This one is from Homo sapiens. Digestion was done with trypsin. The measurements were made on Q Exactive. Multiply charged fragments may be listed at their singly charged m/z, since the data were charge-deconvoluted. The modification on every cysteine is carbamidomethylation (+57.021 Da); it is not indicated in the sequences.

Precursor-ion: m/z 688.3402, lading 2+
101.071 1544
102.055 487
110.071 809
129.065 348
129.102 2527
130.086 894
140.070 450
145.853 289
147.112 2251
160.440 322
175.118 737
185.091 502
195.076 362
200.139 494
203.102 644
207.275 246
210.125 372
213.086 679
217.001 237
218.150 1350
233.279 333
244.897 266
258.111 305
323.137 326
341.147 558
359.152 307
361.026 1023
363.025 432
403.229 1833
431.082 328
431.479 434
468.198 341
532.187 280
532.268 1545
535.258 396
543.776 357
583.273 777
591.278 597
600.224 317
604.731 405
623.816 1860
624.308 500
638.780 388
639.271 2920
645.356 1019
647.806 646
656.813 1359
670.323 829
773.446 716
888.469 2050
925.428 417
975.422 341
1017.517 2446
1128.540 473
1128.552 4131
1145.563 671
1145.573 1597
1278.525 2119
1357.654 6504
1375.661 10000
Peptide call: ETQEDKLEGGAAK, firm, 99%
Modified residues: none | Chemical formula: C56H94N16O24 | Theoretical neutral mass: 1374.6627 Da | Share of listed intensity explained: 58% | Bond coverage: 10 of 12 | From protein: Band 4.1-like protein 2 (EPB41L2, O43491)
Assignments:
* 101.071 = imm. Q
* 102.055 = a1
* 129.102 = y1-H2O
* 130.086 = y1-NH3
* 147.112 = y1
* 200.139 = y2-H2O
* 203.102 = a2
* 213.086 = b2-H2O
* 218.150 = y2
* 341.147 = b3-H2O
* 359.152 = b3
* 403.229 = y5
* 532.268 = y6
* 623.816 = y12^2+
* 645.356 = y7
* 773.446 = y8
* 888.469 = y9
* 1017.517 = y10
* 1128.552 = y11-NH3
* 1145.573 = y11
* 1375.661 = p